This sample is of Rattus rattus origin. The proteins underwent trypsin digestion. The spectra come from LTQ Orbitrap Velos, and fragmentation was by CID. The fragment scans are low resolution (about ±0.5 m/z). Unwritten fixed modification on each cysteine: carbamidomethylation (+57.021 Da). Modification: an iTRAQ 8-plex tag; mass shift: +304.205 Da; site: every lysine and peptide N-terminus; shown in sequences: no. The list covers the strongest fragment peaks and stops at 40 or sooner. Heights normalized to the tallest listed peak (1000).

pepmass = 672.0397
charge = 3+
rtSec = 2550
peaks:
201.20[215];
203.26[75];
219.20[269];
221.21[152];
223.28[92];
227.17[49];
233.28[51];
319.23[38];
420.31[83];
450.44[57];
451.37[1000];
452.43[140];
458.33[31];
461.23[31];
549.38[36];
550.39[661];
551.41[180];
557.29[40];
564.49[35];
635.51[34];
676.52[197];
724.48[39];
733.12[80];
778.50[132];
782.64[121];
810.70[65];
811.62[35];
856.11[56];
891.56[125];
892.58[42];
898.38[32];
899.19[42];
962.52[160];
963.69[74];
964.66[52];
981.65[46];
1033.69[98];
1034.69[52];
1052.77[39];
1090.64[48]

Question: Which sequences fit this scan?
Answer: DSGVDIAAGNM[Oxidation]LVK (confidence 0.99)

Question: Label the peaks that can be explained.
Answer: [(420.31, "b1"), (451.37, "y1"), (452.43, "y1 isotope"), (550.39, "y2"), (551.41, "y2 isotope"), (564.49, "b3"), (635.51, "a4"), (676.52, "y10++ or b11++"), (733.12, "b12++"), (778.50, "b5"), (782.64, "b13++"), (810.70, "y4"), (811.62, "y4 isotope"), (891.56, "b6"), (892.58, "b6 isotope"), (962.52, "b7"), (981.65, "y6"), (1033.69, "b8"), (1034.69, "b8 isotope"), (1052.77, "y7"), (1090.64, "b9")]

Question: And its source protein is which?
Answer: Trifunctional purine biosynthetic protein adenosine-3 (Gart, A6JLG8, Rattus norvegicus), residues 439 to 452.